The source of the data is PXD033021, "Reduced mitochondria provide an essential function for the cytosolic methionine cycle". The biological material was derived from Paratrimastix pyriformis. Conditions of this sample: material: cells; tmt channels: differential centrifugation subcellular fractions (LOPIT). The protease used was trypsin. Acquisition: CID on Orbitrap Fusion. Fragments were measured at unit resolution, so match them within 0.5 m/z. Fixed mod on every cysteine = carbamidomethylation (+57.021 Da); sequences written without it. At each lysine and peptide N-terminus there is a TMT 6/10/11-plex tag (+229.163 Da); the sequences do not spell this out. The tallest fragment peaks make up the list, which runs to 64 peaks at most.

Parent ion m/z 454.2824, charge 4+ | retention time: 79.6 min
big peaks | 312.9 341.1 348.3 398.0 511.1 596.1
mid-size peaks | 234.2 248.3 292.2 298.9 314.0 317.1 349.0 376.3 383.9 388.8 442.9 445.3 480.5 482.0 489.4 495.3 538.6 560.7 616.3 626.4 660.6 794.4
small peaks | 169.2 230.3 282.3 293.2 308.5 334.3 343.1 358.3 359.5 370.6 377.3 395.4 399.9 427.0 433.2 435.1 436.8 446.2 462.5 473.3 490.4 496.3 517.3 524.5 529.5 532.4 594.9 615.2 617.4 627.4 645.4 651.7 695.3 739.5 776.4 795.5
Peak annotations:
m/z 376.3: y1
m/z 489.4: y2
m/z 626.4: y3
m/z 511.1: y7²⁺
m/z 341.1: y7³⁺
m/z 560.7: y8²⁺
m/z 596.1: y9²⁺
m/z 660.6: y10²⁺
m/z 495.3: b2
m/z 312.9: b3²⁺
m/z 695.3: b4
m/z 348.3: b4²⁺
m/z 794.4: b5
m/z 482.0: b7²⁺
m/z 538.6: b8²⁺
m/z 594.9: b9²⁺
m/z 442.9: b10³⁺
m/z 398.0: b5²⁺ or y9³⁺
m/z 377.3: y1 13C
m/z 490.4: y2 13C
m/z 496.3: b2 13C
m/z 627.4: y3 13C
m/z 795.5: b5 13C
Likeliest peptide: QHEAVPAILHLK [0.99]
Monoisotopic mass: 1813.0980 Da; Bond coverage: 9 of 11; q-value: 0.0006; Species: Paratrimastix pyriformis; Neutral mass: 1813.100 Da; Cleavage: one end was not made by the enzyme; Order not shown by the fragments: Q1-H2, P6-A7